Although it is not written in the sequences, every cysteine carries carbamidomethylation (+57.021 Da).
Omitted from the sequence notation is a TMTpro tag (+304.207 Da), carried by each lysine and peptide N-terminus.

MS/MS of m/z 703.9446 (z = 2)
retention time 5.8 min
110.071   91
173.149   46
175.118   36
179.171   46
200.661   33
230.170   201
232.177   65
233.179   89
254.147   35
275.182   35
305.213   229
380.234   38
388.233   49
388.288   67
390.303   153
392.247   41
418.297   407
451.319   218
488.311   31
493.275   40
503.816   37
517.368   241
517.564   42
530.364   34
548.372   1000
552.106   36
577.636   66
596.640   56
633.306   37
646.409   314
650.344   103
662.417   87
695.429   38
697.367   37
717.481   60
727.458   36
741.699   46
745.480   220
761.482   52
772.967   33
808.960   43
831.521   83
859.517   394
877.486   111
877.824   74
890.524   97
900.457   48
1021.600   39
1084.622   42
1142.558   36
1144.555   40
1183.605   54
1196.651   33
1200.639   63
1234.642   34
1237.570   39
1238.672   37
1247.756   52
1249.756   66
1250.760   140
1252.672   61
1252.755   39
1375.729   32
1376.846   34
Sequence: LVEVNPK (prob. 99%)
Formula: C52[13C]14H113N11[15N]4O17
Monoisotopic mass: 1405.8790 Da
Error: -3.1 ppm
Explained intensity: 59%
Cleavages seen: 6 of 6
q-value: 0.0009
Residues whose order the peaks leave open: none
Peak labels: cleaved tag (305.213); a1 (390.303); b1 (418.297); y1 (451.319); b2 (517.368); y2-H2O (530.364); y2 (548.372); b3 (646.409); y3 (662.417); precursor-NH3^2 (695.429); a4 (717.481); b4-H2O (727.458); b4 (745.480); y4 (761.482); a5 (831.521); b5 (859.517); y5 (890.524)

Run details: Sample species: Homo sapiens. Sample details: run type: fraction series; material: spinal cord tissue; extract: high-pH reversed-phase peptide fraction; fraction: 05. Digest: trypsin. Mass spectrometer: Orbitrap Astral. Fragmentation method: HCD.